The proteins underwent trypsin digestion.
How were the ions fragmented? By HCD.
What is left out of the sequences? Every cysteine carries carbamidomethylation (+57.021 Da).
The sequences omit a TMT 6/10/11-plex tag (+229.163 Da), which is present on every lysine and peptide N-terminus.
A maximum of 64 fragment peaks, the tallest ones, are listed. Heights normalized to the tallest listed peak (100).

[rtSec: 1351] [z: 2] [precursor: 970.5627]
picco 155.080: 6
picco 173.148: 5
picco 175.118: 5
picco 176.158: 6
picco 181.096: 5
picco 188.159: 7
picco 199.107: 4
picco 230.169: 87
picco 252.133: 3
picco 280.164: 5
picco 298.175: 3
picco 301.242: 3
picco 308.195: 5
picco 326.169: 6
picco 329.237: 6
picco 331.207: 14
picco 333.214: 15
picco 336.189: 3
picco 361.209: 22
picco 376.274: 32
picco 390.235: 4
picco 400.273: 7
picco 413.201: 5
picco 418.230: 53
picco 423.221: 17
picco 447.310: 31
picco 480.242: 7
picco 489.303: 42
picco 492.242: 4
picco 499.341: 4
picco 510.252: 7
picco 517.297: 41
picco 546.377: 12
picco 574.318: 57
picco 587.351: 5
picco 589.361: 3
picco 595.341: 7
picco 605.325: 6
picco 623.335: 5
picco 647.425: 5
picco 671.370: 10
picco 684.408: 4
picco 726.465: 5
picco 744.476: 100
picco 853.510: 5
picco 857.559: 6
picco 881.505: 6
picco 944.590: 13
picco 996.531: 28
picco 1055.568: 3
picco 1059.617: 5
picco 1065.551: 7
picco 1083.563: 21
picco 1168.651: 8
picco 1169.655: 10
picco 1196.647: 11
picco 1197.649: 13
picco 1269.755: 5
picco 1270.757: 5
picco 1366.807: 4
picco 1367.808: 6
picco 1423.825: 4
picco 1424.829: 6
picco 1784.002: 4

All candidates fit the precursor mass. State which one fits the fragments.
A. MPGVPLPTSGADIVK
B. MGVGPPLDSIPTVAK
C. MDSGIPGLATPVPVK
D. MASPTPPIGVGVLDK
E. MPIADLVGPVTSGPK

Option: B; peptide: MGVGPPLDSIPTVAK.

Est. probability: 0.99
Labelled peaks: 376.274: y1; 447.310: y2; 546.377: y3; 647.425: y4; 744.476: y5; 857.559: y6; 944.590: y7; 1059.617: y8; 1269.755: y10; 1366.807: y11; 1423.825: y12; 361.209: b1; 418.230: b2; 517.297: b3; 574.318: b4; 671.370: b5; 881.505: b7; 996.531: b8; 1083.563: b9; 1196.647: b10; 726.465: y5-H2O; 1065.551: b9-H2O; 333.214: a1; 390.235: a2; 489.303: a3; 853.510: a7; 1055.568: a9; 1168.651: a10; 155.080: int(GP); 181.096: int(PT-H2O); 199.107: int(PT); 252.133: int(GPP); 280.164: int(SIP-H2O); 298.175: int(SIP); 308.195: int(PPL); 326.169: int(PLD); 413.201: int(PLDS); 423.221: int(PPLD); 510.252: int(PPLDS); 623.335: int(PPLDSI); 230.169: tag ion; 1169.655: a10 iso1; 1197.649: b10 iso1; 1270.757: y10 iso1; 1367.808: y11 iso1; 1424.829: y12 iso1